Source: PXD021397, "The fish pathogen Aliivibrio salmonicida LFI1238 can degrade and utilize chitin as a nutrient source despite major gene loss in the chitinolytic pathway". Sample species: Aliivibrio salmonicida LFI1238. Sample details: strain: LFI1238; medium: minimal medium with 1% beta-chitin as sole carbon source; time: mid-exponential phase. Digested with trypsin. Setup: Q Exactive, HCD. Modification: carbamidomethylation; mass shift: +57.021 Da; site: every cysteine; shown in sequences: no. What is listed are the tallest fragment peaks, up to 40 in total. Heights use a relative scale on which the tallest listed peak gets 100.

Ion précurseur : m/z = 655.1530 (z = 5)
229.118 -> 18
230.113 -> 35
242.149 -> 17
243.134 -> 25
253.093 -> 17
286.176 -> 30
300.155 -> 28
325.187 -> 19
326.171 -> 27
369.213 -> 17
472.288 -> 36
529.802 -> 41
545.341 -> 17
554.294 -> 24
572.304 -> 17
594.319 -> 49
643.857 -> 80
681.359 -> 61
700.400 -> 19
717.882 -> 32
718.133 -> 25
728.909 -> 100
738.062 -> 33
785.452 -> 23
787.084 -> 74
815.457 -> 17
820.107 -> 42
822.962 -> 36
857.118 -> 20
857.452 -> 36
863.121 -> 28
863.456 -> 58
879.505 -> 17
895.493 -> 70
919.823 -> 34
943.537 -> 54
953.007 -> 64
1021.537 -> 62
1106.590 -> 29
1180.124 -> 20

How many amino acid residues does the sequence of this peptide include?
29 amino acid residues.

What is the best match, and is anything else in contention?
TALTQGLEVFGIHDGYLGLVEDRIEKLER, probability 0.99

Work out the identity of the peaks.
m/z 545.341: y4
m/z 472.288: y7^2
m/z 529.802: y8^2
m/z 594.319: y9^2
m/z 643.857: y10^2
m/z 700.400: y11^2
m/z 728.909: y12^2
m/z 785.452: y13^2
m/z 895.493: y15^2
m/z 953.007: y16^2
m/z 1021.537: y17^2
m/z 681.359: y17^3
m/z 1106.590: y19^2
m/z 738.062: y19^3
m/z 1180.124: y20^2
m/z 787.084: y20^3
m/z 820.107: y21^3
m/z 863.121: y22^3
m/z 919.823: y24^3
m/z 286.176: b3
m/z 572.304: b6
m/z 369.213: b4-H2O
m/z 554.294: b6-H2O
m/z 229.118: EV internal
m/z 230.113: TQ internal
m/z 243.134: LE internal
m/z 253.093: HD internal
m/z 300.155: GLE internal
m/z 863.456: y22^3 iso1

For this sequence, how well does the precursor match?
Taking 655.1522 as the calculated m/z, the error equals +1.2 ppm.

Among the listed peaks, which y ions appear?
y4, y7, y8, y9, y10, y11, y12, y13, y15, y16, y17, y19, y20, y21, y22 and y24.